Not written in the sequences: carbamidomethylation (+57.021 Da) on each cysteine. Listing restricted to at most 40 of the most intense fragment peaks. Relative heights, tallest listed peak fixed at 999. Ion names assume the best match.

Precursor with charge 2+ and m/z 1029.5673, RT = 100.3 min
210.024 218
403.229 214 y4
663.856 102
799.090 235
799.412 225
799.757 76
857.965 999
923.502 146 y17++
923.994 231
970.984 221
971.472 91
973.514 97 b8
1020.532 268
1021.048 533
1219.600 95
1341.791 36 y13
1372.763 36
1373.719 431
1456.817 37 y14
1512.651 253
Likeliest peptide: IVFNQDKQGVKDIAVNAAK
Confidence: 0.90
Mods: none
Mass error: -3.3 ppm
Observed mass: 2057.120 Da
Order taken from the database: I1-V2, F3-Q5, K7-Q8, G9-V15, N16-K19

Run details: The sample material stems from Pseudomonas putida KT2440. Digested with trypsin. The peptides were measured on LTQ Orbitrap XL.